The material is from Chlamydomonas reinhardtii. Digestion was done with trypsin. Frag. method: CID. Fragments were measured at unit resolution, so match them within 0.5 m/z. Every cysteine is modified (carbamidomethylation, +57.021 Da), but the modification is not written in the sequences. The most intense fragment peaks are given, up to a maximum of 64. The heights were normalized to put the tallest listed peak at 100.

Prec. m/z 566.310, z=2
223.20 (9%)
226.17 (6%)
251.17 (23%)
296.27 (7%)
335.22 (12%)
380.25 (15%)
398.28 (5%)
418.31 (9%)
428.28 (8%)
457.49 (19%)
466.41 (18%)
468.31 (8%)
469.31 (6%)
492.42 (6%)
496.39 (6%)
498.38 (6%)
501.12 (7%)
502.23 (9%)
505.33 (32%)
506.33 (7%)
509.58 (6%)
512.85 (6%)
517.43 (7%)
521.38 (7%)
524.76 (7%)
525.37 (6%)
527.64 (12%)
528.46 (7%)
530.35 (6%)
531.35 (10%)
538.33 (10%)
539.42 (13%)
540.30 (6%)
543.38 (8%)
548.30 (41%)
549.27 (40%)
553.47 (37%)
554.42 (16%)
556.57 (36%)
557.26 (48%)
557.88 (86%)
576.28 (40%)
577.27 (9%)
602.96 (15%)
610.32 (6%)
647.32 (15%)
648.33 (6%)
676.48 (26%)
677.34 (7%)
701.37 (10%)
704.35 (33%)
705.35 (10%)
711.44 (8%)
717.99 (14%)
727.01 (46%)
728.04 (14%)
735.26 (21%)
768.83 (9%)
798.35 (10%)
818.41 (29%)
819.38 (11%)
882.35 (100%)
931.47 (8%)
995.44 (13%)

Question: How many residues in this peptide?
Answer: It has 12 residues.

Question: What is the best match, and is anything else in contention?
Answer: {"LSLNGAASTAAR": 0.99}

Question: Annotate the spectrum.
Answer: 296.27 (b3-H2O) | 418.31 (y4) | 428.28 (b4) | 466.41 (y10²⁺) | 468.31 (b5-NH3) | 505.33 (y5) | 506.33 (y5 isotope) | 538.33 (b6-H2O) | 557.26 (parent-H2O²⁺) | 576.28 (y6) | 577.27 (y6 isotope) | 610.32 (b7-NH3) | 647.32 (y7) | 648.33 (y7 isotope) | 704.35 (y8) | 705.35 (y8 isotope) | 798.35 (b9-NH3) | 818.41 (y9) | 819.38 (y9 isotope) | 931.47 (y10)

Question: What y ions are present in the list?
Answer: y4, y5, y6, y7, y8, y9 and y10.

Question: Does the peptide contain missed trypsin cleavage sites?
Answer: None were missed.

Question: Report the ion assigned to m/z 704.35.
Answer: m/z: 704.35 | Ion: y8 | Description: the last 8 residues (GAASTAAR), charge 1+

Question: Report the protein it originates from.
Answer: 1-phosphatidylinositol 4-kinase (CHLRE_05g245550v5, A0A2K3DS70), residues 793 to 804.